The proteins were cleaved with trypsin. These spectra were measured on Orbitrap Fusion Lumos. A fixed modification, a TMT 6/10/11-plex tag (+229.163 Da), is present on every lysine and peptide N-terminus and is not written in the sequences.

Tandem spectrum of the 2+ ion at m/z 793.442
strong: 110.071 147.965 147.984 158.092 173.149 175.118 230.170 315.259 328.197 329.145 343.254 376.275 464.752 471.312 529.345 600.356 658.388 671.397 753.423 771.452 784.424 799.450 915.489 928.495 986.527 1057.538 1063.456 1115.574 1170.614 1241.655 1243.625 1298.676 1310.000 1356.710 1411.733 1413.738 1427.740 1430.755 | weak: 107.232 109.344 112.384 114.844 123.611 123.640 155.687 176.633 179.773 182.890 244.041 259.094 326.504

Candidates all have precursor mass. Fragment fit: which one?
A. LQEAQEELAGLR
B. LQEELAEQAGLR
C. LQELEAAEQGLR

Answer: A (LQEAQEELAGLR). Matches among the b and y ions: 17 for A, 10 for B and 9 for C.

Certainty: very strong, 99%
Assignments:
- 158.092: y1-NH3
- 175.118: y1
- 230.170: intact tag
- 259.094: int(EE)
- 315.259: a1
- 328.197: y3-NH3
- 329.145: int(QEA)
- 343.254: b1
- 471.312: b2
- 529.345: y5
- 600.356: b3
- 658.388: y6
- 671.397: b4
- 771.452: a5
- 799.450: b5
- 915.489: y8
- 928.495: b6
- 986.527: y9
- 1057.538: b7
- 1115.574: y10
- 1170.614: b8
- 1241.655: b9
- 1243.625: y11
- 1298.676: b10